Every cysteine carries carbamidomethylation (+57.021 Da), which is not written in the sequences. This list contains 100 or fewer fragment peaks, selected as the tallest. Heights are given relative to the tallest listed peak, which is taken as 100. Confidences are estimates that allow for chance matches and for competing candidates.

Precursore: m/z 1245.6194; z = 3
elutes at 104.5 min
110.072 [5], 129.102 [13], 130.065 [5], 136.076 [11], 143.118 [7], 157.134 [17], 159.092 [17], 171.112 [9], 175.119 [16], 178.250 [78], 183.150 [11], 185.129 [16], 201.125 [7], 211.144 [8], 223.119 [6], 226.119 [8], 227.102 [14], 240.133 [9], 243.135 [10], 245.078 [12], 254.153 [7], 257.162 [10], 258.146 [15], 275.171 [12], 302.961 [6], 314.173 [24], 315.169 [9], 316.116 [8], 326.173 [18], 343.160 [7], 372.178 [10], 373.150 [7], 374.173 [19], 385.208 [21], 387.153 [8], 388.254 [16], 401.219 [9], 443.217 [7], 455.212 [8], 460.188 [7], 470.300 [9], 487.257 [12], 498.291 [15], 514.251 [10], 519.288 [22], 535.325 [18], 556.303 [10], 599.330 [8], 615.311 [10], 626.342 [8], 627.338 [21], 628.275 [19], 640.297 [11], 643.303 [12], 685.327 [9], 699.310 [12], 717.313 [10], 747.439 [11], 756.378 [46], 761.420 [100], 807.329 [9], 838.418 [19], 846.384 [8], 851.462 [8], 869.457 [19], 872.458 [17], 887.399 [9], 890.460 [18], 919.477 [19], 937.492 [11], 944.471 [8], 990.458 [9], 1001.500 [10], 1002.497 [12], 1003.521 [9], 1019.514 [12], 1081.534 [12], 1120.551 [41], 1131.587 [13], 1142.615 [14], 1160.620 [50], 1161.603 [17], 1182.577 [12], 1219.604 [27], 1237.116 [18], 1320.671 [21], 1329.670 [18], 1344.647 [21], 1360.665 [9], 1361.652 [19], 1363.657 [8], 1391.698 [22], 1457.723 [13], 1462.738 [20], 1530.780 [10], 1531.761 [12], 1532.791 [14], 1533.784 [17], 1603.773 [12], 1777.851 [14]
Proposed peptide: ALEALEEIKYPASWADAVDEAAATVTEEPEFIQK [99%]
Modifications: none | Backbone bonds with an ion: 21 of 33 | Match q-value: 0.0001 | Protein's organism: Moorella thermoacetica | Measured neutral mass: 3733.836 Da | Order taken from the database: A1-L2, K9-Y10, P11-V18, D19-E20, P29-E30, Q33-K34
Peak identities: 129.102 is y1-18, 136.076 is imm Y, 143.118 is internal AV-28, 157.134 is a2, 159.092 is imm W, 171.112 is internal AV, 185.129 is b2, 201.125 is internal TV, 227.102 is internal EP, 243.135 is internal LE, 245.078 is internal DE, 257.162 is y2-18, 258.146 is y2-17, 275.171 is y2, 314.173 is b3, 315.169 is internal AAAT, 316.116 is internal DEA, 343.160 is internal EAAA, 372.178 is internal LEE, 373.150 is internal WAD, 374.173 is internal PEF, 385.208 is b4, 387.153 is internal DEAA, 388.254 is y3, 443.217 is internal EALE, 470.300 is a5, 487.257 is internal PEFI, 498.291 is b5, 535.325 is y4, 615.311 is internal PEFIQ, 627.338 is b6, 628.275 is internal PASWAD, 756.378 is b7, 761.420 is y6, 851.462 is b8-18, 869.457 is b8, 872.458 is y7-18, 890.460 is y7, 1001.500 is y8-18, 1002.497 is y8-18 13C, 1019.514 is y8, 1120.551 is y9, 1142.615 is b10-18, 1160.620 is b10, 1219.604 is y10, 1320.671 is y11, 1391.698 is y12, 1462.738 is y13, 1533.784 is y14, 1777.851 is y16

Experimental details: Taxon: Moorella thermoacetica ATCC 39073. Recorded for this sample: strain: ATCC 39073. Protein digestion was performed with trypsin. Acquisition details: instrument Orbitrap Fusion Lumos, fragmentation HCD.